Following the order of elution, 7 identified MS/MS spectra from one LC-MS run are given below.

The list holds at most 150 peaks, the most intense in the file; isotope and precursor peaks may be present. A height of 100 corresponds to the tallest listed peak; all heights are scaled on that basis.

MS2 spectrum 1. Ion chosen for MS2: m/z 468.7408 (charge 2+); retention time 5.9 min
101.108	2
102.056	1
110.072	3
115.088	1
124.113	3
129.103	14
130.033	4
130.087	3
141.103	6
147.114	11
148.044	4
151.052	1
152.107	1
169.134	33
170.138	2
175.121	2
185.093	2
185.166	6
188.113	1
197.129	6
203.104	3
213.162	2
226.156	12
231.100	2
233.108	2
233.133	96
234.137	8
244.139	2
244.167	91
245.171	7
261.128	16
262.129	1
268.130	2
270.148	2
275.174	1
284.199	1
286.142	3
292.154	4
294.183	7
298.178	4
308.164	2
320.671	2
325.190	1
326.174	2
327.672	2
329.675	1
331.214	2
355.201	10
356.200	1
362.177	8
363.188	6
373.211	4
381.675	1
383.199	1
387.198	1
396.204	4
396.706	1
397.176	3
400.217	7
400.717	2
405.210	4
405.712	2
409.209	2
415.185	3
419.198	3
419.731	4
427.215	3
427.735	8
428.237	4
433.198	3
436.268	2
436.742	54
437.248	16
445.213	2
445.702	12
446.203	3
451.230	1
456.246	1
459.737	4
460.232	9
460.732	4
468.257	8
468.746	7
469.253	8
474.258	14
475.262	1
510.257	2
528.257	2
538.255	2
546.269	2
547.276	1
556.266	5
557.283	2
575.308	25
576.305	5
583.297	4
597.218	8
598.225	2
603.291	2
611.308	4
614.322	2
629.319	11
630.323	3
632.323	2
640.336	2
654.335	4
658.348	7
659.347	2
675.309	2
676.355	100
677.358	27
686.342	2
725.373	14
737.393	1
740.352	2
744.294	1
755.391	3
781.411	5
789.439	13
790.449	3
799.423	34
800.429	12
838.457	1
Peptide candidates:
  M(ox)ITTTEPK, very high
Intensity explained: 65%
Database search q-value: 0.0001
Order not fixed by the main ion series: none
Peak annotations: y(1) at 147.114; y(2) at 244.167; y(3) at 373.211; y(4) at 474.258; y(5) at 575.308; y(6) at 676.355; y(7) at 789.439; b(2) at 261.128; b(3) at 362.177; y(1)-H2O at 129.103; y(1)-NH3 at 130.087; y(2)-H2O at 226.156; y(3)-H2O at 355.201; y(4)-H2O at 456.246; y(6)-H2O at 658.348; y(6)-H2O^2+ at 329.675; b(2)-CH4SO at 197.129; b(3)-CH4SO at 298.178; b(4)-H2O at 445.213; b(6)-CH4SO at 629.319; b(6)-H2O at 675.309; a(2) at 233.133; precursor-CH4SO^2+ at 436.742; precursor-H2O^2+ at 459.737; precursor-NH3^2+ at 460.232; int. TT-H2O at 185.093; int. TT at 203.104; int. TE at 231.100; int. TTTE at 433.198; imm(K) at 101.108; imm(E) at 102.056; a(2) isotope at 234.137; y(2) isotope at 245.171; b(2) isotope at 262.129; y(3)-H2O isotope at 356.200; precursor-CH4SO^2+ isotope at 437.248; precursor-NH3^2+ isotope at 460.732; y(4) isotope at 475.262; b(6)-CH4SO isotope at 630.323; y(6)-H2O isotope at 659.347; y(6) isotope at 677.358; y(7) isotope at 790.449

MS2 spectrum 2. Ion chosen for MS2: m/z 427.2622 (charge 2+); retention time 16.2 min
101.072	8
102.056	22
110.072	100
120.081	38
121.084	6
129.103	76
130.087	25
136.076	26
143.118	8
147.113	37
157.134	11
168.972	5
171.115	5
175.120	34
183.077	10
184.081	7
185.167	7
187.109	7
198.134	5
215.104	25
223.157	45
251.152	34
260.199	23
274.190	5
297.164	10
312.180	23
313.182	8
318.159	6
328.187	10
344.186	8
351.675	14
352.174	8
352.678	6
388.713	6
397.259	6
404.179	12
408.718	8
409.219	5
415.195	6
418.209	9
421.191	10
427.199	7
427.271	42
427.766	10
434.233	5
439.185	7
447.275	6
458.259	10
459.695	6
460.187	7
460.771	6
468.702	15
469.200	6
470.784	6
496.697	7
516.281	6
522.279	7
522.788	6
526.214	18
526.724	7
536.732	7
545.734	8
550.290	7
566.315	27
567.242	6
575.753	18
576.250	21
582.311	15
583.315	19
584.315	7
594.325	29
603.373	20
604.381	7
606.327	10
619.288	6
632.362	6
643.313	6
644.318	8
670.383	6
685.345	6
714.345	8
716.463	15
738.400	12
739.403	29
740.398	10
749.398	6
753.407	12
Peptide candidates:
  HITLELK, high
Intensity explained: 36%
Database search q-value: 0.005
Order not fixed by the main ion series: T3-E5
Peak annotations: y(1) at 147.113; y(2) at 260.199; y(5) at 603.373; y(6) at 716.463; b(2) at 251.152; b(5) at 594.325; y(1)-H2O at 129.103; y(1)-NH3 at 130.087; b(4)-H2O at 447.275; a(2) at 223.157; int. TLE at 344.186; imm(E) at 102.056; imm(H) at 110.072; y(5) isotope at 604.381

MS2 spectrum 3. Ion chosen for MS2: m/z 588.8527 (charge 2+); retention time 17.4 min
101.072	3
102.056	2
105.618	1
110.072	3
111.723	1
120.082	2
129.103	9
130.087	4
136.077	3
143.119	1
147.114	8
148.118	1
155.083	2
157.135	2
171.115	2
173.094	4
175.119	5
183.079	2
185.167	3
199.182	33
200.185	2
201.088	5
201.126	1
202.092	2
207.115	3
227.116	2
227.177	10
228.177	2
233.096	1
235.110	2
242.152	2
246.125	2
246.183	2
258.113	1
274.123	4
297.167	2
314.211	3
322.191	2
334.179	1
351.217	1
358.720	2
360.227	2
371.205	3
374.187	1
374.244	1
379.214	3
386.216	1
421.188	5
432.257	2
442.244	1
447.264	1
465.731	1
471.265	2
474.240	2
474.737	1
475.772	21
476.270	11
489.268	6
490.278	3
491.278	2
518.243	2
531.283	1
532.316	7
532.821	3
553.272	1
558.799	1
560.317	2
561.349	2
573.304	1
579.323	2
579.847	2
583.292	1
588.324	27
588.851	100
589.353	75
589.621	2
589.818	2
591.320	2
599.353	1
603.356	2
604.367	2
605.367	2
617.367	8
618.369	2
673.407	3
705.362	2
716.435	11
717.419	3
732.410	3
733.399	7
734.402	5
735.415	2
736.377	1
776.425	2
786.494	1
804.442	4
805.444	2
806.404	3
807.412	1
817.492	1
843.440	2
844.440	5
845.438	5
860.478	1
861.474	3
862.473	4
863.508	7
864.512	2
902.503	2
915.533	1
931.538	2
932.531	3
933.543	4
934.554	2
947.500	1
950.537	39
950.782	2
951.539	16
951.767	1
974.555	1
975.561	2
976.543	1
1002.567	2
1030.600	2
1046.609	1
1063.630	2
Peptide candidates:
  LISFVKENVK, high
Intensity explained: 38%
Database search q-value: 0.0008
Order not fixed by the main ion series: none
Peak annotations: y(1) at 147.114; y(2) at 246.183; y(3) at 360.227; y(4) at 489.268; y(5) at 617.367; y(6) at 716.435; y(6)^2+ at 358.720; y(7) at 863.508; y(7)^2+ at 432.257; y(8) at 950.537; y(8)^2+ at 475.772; y(9) at 1063.630; y(9)^2+ at 532.316; b(2) at 227.177; b(3) at 314.211; b(7) at 817.492; b(8) at 931.538; b(9) at 1030.600; y(1)-H2O at 129.103; y(1)-NH3 at 130.087; y(4)-H2O at 471.265; y(5)-H2O at 599.353; y(8)-H2O at 932.531; y(9)-NH3 at 1046.609; a(2) at 199.182; precursor-H2O^2+ at 579.847; int. IS at 201.126; int. SF-CO at 207.115; int. SF at 235.110; int. SFV at 334.179; int. ISFV at 447.264; imm(E) at 102.056; imm(F) at 120.082; y(1) isotope at 148.118; a(2) isotope at 200.185; y(8)^2+ isotope at 476.270; y(9)^2+ isotope at 532.821; y(5) isotope at 618.369; y(7) isotope at 864.512; y(8) isotope at 951.539

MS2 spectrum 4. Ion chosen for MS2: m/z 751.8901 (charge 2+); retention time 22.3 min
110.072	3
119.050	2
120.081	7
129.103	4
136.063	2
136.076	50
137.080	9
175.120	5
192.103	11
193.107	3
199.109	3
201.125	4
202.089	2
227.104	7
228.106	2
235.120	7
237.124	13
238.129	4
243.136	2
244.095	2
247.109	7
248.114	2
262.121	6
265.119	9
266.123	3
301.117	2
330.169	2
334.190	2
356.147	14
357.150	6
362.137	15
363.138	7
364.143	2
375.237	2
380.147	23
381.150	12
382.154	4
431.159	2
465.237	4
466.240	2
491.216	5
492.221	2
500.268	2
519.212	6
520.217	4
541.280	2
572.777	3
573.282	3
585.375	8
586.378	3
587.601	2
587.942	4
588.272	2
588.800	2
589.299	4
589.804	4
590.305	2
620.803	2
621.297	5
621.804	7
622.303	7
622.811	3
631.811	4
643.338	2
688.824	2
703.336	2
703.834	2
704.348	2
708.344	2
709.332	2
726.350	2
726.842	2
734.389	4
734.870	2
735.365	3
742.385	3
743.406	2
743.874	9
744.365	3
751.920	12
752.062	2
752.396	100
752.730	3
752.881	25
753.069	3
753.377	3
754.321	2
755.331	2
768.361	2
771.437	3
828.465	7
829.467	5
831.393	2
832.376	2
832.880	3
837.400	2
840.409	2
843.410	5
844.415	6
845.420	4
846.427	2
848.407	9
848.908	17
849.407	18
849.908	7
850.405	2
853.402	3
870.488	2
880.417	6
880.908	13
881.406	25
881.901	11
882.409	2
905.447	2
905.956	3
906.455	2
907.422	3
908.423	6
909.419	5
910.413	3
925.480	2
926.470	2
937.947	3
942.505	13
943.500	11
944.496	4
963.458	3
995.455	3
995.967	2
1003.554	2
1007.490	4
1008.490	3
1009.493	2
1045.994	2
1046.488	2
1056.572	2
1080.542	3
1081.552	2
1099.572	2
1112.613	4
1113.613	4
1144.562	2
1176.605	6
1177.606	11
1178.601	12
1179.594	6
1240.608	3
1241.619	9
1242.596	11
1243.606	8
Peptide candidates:
  FNEGLNGGEPLTVR, high
Intensity explained: 10%
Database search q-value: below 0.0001
Order not fixed by the main ion series: F1-N2, G4-L5, G8-E9, P10-L11, T12-V13
Peak annotations: y(1) at 175.120; y(3) at 375.237; y(5) at 585.375; y(7) at 771.437; y(8) at 828.465; y(9) at 942.505; y(11) at 1112.613; b(2) at 262.121; y(9)-NH3 at 925.480; b(4)-NH3 at 431.159; imm(F) at 120.081; y(5) isotope at 586.378; y(8) isotope at 829.467; y(9) isotope at 943.500; y(9) 2nd isotope at 944.496; y(11) isotope at 1113.613

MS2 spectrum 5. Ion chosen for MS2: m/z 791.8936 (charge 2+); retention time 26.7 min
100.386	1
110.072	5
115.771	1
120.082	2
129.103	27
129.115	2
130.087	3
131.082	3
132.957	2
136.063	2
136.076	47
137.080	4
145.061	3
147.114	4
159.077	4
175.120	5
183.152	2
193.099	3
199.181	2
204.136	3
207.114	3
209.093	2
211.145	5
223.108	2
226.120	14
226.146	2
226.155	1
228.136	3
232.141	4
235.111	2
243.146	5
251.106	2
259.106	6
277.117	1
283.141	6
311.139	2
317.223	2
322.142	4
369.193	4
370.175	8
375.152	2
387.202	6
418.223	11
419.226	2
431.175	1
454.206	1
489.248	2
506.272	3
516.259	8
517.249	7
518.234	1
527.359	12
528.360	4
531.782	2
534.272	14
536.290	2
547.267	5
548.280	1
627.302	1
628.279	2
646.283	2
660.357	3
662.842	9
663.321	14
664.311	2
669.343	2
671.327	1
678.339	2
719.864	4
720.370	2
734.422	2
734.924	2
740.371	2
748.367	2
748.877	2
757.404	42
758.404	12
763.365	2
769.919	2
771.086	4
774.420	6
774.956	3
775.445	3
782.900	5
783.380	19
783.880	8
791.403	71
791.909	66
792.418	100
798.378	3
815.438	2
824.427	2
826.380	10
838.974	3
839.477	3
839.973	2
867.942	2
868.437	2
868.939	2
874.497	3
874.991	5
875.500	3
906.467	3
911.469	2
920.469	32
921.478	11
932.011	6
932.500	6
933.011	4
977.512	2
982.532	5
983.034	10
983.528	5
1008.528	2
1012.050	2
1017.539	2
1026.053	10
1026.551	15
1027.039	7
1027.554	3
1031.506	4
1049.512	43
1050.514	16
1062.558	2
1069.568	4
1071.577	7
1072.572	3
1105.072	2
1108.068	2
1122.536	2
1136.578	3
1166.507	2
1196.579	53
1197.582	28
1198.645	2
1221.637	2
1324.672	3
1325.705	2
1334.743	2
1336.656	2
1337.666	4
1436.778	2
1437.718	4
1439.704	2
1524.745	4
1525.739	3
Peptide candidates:
  SGNKFEYPIEWGR, very high
Intensity explained: 44%
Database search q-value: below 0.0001
Order not fixed by the main ion series: none
Peak annotations: y(1) at 175.120; y(2) at 232.141; y(3) at 418.223; y(4) at 547.267; y(5) at 660.357; y(6) at 757.404; y(7) at 920.469; y(8) at 1049.512; y(9) at 1196.579; y(10) at 1324.672; y(10)^2+ at 662.842; y(11)^2+ at 719.864; y(12)^2+ at 748.367; b(2) at 145.061; b(3) at 259.106; b(4) at 387.202; b(5) at 534.272; b(6) at 663.321; b(7) at 826.380; y(6)-NH3 at 740.371; y(8)-H2O at 1031.506; b(4)-H2O at 369.193; b(4)-NH3 at 370.175; b(5)-H2O at 516.259; b(5)-NH3 at 517.249; b(6)-NH3 at 646.283; a(5) at 506.272; precursor-NH3^2+ at 783.380; int. PI-CO at 183.152; int. PI at 211.145; int. NK at 243.146; imm(F) at 120.082; imm(R) at 129.115; imm(Y) at 136.076; imm(Y) isotope at 137.080; y(3) isotope at 419.226; y(11)^2+ isotope at 720.370; y(6) isotope at 758.404; precursor-NH3^2+ isotope at 783.880; y(7) isotope at 921.478; y(8) isotope at 1050.514; y(9) isotope at 1197.582

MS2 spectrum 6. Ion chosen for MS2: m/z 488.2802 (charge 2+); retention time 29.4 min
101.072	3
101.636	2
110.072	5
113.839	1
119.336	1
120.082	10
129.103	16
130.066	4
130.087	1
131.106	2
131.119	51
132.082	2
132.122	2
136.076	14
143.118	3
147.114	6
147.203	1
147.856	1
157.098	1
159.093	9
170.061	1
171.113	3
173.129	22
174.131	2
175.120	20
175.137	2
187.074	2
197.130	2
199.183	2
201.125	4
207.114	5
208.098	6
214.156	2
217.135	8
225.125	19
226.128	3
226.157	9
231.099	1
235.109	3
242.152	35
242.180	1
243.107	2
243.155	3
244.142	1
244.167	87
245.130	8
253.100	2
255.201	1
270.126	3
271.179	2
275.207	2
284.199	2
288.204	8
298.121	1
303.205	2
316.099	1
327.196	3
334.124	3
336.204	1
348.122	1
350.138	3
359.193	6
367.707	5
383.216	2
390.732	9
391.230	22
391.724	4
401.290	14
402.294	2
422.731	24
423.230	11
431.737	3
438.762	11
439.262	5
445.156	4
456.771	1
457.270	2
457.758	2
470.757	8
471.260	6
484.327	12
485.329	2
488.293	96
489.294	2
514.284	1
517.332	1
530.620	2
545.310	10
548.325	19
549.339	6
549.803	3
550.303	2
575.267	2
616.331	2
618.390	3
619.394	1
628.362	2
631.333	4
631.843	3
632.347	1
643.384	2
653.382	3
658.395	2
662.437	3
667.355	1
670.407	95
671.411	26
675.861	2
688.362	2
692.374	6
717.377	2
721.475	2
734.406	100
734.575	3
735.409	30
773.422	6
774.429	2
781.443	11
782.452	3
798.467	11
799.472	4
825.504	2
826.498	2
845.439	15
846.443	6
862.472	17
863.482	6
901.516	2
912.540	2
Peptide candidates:
  LQWM(ox)LLR, very high
Intensity explained: 43%
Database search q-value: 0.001
Order not fixed by the main ion series: none
Peak annotations: y(1) at 175.120; y(2) at 288.204; y(3) at 401.290; y(4) at 548.325; y(5) at 734.406; y(5)^2+ at 367.707; y(6) at 862.472; y(6)^2+ at 431.737; b(2) at 242.152; b(4) at 575.267; y(2)-NH3 at 271.179; y(4)-CH4SO at 484.327; y(5)-CH4SO at 670.407; y(5)-NH3 at 717.377; y(5)-NH3^2+ at 359.193; y(6)-CH4SO at 798.467; y(6)-NH3 at 845.439; b(2)-NH3 at 225.125; a(2) at 214.156; imm(Q) at 101.072; imm(W) at 159.093; b(2)-NH3 isotope at 226.128; b(2) isotope at 243.155; y(3) isotope at 402.294; y(4)-CH4SO isotope at 485.329; y(5)-CH4SO isotope at 671.411; y(5) isotope at 735.409; y(6)-CH4SO isotope at 799.472; y(6)-NH3 isotope at 846.443; y(6) isotope at 863.482
Probable co-eluting peptide: INGMFKDIGEALR [z=3] - y(5) at 545.310; y(6) at 658.395; y(7) at 773.422; y(8) at 901.516

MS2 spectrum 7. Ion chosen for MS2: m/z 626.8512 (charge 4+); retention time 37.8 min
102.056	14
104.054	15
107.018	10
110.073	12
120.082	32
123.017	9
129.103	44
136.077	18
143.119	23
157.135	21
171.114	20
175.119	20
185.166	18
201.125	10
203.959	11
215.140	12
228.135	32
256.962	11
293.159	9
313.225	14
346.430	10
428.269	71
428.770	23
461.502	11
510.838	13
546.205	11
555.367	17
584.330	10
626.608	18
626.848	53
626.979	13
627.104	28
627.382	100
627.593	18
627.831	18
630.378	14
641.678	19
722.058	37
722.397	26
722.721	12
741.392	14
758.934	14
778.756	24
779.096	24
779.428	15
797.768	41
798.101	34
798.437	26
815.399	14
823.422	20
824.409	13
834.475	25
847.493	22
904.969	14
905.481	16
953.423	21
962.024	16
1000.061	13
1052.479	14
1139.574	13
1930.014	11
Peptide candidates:
  LGGILEIYEKFVGDDPKKVPMR, high
Intensity explained: 47%
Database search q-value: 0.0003
Order not fixed by the main ion series: L5-I7, Y8-D15, P16-K17, K18-M21
Peak annotations: y(1) at 175.119; y(5) at 630.378; y(7)^2+ at 428.269; y(15)^2+ at 904.969; y(18)^3+ at 722.058; y(20)^3+ at 778.756; y(21)^3+ at 797.768; b(2) at 171.114; b(3) at 228.135; a(2) at 143.119; precursor^4+ at 626.848; imm(E) at 102.056; imm(M) at 104.054; imm(F) at 120.082; imm(Y) at 136.077; y(7)^2+ isotope at 428.770; precursor^4+ isotope at 627.104; y(18)^3+ isotope at 722.397; y(20)^3+ isotope at 779.096; y(20)^3+ 2nd isotope at 779.428; y(21)^3+ isotope at 798.101; y(21)^3+ 2nd isotope at 798.437

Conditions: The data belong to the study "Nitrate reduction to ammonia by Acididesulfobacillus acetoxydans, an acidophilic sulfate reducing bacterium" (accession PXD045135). Organism of origin: Acididesulfobacillus acetoxydans. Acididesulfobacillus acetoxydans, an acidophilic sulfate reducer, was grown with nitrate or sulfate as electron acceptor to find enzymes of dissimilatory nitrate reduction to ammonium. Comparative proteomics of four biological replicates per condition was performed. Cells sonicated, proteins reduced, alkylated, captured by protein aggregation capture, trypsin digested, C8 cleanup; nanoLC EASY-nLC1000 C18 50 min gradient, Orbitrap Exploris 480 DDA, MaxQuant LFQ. Recorded for this sample: strain: DSM 29876; material: cells; medium: anoxic basal medium with glycerol and yeast extract; time: mid-exponential phase; treatment: nitrate as electron acceptor (20 mM nitrate). The peptides come from proteins digested with trypsin. The instrument was Orbitrap Exploris 480, and the fragmentation method was HCD.